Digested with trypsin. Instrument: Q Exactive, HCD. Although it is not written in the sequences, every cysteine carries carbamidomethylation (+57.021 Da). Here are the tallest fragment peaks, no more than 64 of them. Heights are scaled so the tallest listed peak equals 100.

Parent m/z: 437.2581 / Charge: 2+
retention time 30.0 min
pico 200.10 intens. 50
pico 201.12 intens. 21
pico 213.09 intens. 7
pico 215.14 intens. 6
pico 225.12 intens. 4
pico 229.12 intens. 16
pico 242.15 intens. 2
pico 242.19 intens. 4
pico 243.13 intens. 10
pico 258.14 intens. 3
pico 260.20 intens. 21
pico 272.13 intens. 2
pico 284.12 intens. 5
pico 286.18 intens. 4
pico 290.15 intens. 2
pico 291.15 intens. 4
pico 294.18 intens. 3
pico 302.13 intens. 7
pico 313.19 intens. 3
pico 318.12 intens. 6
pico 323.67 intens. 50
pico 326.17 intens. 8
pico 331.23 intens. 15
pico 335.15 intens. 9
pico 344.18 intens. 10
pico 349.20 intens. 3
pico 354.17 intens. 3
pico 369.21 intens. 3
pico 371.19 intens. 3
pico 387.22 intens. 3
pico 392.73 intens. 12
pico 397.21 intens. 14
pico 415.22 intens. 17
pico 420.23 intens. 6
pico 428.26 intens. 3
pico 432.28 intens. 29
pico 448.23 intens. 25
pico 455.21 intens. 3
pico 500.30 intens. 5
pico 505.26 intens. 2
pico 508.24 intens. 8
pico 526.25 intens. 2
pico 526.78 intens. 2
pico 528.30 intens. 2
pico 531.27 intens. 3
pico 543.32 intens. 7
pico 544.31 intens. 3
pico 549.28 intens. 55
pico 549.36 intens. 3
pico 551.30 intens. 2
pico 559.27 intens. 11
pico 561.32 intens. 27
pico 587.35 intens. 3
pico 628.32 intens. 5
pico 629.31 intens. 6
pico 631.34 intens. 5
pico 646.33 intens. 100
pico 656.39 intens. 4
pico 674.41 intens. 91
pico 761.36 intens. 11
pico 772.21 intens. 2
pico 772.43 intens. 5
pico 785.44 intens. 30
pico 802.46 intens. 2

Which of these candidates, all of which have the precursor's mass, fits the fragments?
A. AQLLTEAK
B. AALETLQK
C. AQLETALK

C; AQLETALK. Looking at matched b and y ions, we get 6 for A, 1 for B and 8 for C.

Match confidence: firm, 99%
What each peak is: 200.10 (b2); 242.19 (y2-H2O); 260.20 (y2); 284.12 (internal-ETA-H2O); 286.18 (internal-TAL); 302.13 (internal-ETA); 313.19 (b3); 326.17 (internal-LET-H2O); 331.23 (y3); 344.18 (internal-LET); 371.19 (internal-QLE); 392.73 (y7-H2O++); 415.22 (internal-LETA); 432.28 (y4); 526.25 (b5-NH3); 543.32 (y5-H2O); 561.32 (y5); 656.39 (y6-H2O); 674.41 (y6); 785.44 (y7-NH3); 802.46 (y7)